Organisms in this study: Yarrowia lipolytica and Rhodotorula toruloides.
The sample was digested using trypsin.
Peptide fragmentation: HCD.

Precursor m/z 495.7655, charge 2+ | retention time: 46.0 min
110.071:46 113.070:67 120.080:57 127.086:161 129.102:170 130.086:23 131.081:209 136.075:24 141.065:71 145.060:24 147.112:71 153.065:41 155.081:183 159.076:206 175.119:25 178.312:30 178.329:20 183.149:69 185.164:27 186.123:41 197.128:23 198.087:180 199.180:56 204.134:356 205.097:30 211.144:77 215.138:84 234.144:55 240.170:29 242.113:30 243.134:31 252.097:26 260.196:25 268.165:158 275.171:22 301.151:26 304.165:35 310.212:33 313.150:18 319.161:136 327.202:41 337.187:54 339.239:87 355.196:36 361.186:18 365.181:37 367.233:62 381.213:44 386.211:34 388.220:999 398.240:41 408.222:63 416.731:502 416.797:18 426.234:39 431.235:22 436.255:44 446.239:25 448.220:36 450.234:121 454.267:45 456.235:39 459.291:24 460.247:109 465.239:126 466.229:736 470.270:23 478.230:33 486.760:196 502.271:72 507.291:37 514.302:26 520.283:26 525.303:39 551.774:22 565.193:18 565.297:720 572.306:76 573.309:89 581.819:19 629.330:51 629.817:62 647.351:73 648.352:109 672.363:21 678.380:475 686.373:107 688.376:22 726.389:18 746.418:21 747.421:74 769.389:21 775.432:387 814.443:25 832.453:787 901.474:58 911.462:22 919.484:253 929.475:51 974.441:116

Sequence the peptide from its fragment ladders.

The neutral mass calculated from the precursor m/z 495.7655 and charge 2+ is 989.516 Da.

y series, read from the C-terminus, beginning at water plus a proton (19.018):
y1 147.112: +128.094 = K
y2 204.134: +57.022 = G
y3 319.161: +115.027 = D
y4 466.229: +147.068 = F
y5 565.297: +99.068 = V
y6 678.380: +113.083 = L/I
y7 775.432: +97.052 = P
y8 832.453: +57.021 = G
y9 919.484: +87.031 = S
From the last y ion to the whole peptide (MH+): 71.04 = A

Start at 1.007 (a proton) and follow the b series from the N-terminus:
b2 159.076: +158.069 = a gap that could be A + S, or G + T
b4 313.150: +154.074 = a gap that could be G + P
b5 426.234: +113.084 = L/I
b6 525.303: +99.069 = V

The matched peptide reads ASGPLVFDGK and has a calculated mass of 989.518 Da. Telling L from I takes more than these masses.

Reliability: 0.99
Fragment matches:
ion	m/z
y7++	388.220
y8	832.453
y4	466.229
y5	565.297
y8++	416.731
y6	678.380
y7	775.432
y2	204.134
y9	919.484
a2	131.081
b2	159.076
parent-H2O++	486.760
int(GP)	155.081
b3-H2O	198.087
y1-H2O	129.102
int(GP-CO)	127.086
int(GPL)	268.165
y3	319.161
y9++	460.247
int(PL)	211.144
int(PLVFD)	572.306
y1	147.112
b2-H2O	141.065
int(PL-CO)	183.149
b5-H2O	408.222
int(GPLV)	367.233
y9-H2O	901.474
Imm-F	120.080
int(PLVFDG)	629.330
y2-H2O	186.123
a5	398.240
b5	426.234
b6	525.303
b6-H2O	507.291
int(SGPL)	355.196
y4-H2O	448.220
int(PLV)	310.212
int(SGP)	242.113
y3-H2O	301.151
y8-H2O	814.443
int(SG)	145.060
y1-NH3	130.086
b8-H2O	769.389
b4	313.150